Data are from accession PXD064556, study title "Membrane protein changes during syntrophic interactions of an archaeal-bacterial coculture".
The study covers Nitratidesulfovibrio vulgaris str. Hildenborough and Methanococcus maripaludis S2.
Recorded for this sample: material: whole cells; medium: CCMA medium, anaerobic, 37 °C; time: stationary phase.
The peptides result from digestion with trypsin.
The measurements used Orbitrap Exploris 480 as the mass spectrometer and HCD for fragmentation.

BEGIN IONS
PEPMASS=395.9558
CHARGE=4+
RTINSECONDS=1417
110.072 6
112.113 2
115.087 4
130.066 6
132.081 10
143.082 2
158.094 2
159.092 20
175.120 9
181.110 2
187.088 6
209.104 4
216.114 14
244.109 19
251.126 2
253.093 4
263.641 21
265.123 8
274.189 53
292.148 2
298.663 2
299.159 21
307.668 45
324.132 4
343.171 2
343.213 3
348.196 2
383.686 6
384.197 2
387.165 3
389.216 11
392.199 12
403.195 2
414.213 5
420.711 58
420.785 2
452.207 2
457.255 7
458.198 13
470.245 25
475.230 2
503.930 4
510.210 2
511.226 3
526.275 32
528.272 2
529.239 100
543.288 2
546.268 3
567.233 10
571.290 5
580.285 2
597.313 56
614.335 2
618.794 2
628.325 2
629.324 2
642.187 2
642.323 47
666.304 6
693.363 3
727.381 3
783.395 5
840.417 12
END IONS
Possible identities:
* AARDDIVGWAHDVR: 0.99
PTMs: none | Formula: C68H105N23O21 | Bonds covered: 12 of 13 | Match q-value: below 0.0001 | Source protein: Flavodoxin (DVU_2680, P00323) | Protein positions: 132-145 | Taxon: Nitratidesulfovibrio vulgaris
Ion assignments: 529.24 -> b5 | 420.71 -> y7(2+) | 597.31 -> y5 | 274.19 -> y2 | 642.32 -> b6 | 526.28 -> y4 | 470.25 -> y8(2+) | 263.64 -> y4(2+) | 299.16 -> y5(2+) | 159.09 -> immonium W | 244.11 -> int(GW) | 216.11 -> int(GW-CO) | 458.20 -> int(ARDD) | 392.20 -> y6(2+) | 840.42 -> y7 | 389.22 -> y3 | 175.12 -> y1 | 265.12 -> b5(2+) | 383.69 -> y6-NH3(2+) | 110.07 -> immonium H | 783.40 -> y6 | 414.21 -> b4 | 253.09 -> int(HD) | 115.09 -> a2 | 209.10 -> int(AH) | 324.13 -> int(AHD) | 503.93 -> y13(3+) | 511.23 -> b5-H2O | 387.17 -> int(RDD) | 510.21 -> int(WAHD) | 181.11 -> int(AH-CO) | 143.08 -> b2 | 343.17 -> int(ARD) | 452.21 -> int(GWAH) | 528.27 -> b10(2+) | 158.09 -> y1-NH3 | 580.29 -> y5-NH3